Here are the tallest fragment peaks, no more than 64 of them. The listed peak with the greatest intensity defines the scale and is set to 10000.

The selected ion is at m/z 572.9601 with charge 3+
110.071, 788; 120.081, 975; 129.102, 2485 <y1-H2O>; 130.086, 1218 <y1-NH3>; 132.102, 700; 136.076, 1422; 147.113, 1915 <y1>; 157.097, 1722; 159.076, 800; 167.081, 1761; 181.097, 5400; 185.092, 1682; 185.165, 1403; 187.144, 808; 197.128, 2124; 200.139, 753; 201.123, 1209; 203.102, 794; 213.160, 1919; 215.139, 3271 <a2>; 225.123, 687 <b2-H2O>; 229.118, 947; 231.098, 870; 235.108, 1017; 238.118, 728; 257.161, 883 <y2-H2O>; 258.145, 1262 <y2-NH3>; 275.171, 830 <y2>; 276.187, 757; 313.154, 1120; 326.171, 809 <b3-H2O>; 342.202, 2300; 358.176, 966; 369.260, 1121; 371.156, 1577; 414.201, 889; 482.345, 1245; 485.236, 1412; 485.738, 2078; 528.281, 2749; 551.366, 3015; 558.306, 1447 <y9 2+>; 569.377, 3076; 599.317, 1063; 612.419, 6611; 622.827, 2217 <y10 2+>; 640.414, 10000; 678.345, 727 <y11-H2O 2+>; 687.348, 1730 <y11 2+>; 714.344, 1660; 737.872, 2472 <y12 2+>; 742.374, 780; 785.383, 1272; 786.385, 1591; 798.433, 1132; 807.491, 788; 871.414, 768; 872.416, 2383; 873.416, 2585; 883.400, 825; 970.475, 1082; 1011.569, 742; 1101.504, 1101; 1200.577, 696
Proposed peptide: ELTEELERVDEVQK
Match confidence: 0.90
Not ruled out: n/a
PTMs: none
Formula: C72H121N19O29
Monoisotopic mass: 1715.8578 Da
Matched intensity: 20%
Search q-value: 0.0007
Taxon: Bos taurus
Observed mass: 1715.858 Da
Cleavage: one end was not made by the enzyme
Residues the ladder does not order: E1-L2, L6-V12

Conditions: The sample under study is from Bos taurus. Limited proteolysis coupled to mass spectrometry (LiP-MS) was used to map structural changes in the rod cyclic nucleotide-gated channel when it binds calmodulin, directly in native bovine rod outer segment membranes. Membrane suspensions were incubated with increasing amounts of calmodulin (0-3 ug) and briefly digested with proteinase K (LiP), or mock-treated with water as trypsin-only controls, in quadruplicates. Experimental condition: material: rod outer segment membranes. The proteins had been digested by trypsin. Spectra were acquired by HCD fragmentation; the instrument was Orbitrap Exploris 480.